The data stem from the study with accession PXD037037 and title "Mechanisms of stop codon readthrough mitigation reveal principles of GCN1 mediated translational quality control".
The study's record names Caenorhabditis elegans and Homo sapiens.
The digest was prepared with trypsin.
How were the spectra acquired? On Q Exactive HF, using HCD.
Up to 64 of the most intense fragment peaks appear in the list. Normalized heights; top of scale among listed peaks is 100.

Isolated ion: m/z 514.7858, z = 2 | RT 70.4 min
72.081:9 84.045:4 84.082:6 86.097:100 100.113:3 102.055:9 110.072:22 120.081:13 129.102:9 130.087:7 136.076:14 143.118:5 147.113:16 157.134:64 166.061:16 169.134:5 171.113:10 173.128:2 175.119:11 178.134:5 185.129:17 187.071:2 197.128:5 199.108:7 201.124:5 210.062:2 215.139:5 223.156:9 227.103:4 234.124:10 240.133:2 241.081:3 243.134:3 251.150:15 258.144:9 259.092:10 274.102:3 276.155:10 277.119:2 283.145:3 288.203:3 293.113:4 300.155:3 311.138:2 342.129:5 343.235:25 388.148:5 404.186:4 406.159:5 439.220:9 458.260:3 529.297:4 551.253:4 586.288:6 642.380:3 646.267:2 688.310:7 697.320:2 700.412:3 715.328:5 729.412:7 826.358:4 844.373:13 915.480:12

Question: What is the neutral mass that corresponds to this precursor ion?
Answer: The calculation (m/z − 1.00728) × 2 returns 1027.557 Da.

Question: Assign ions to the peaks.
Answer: 147.113 = y1+ | 343.235 = y3+ | 458.260 = y4+ | 529.297 = y5+ | 642.380 = y6+ | 729.412 = y7+ | 915.480 = y9+ | 171.113 = b2+ | 300.155 = b3+ | 129.102 = y1-H2O+ | 130.087 = y1-NH3+ | 143.118 = a2+ | 274.102 = internal GES | 72.081 = imm. V | 84.045 = imm. E-H2O | 84.082 = imm. K-NH3 | 86.097 = imm. L/I | 102.055 = imm. E

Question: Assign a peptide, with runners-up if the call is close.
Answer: IGESLADPVK, probability 99%
Probable co-eluting peptide: ALEEFYEK (2+, m/z 514.75): 185.129 = b2+ | 276.155 = y2+ | 439.220 = y3+ | 586.288 = y4+ | 715.328 = y5+ | 844.373 = y6+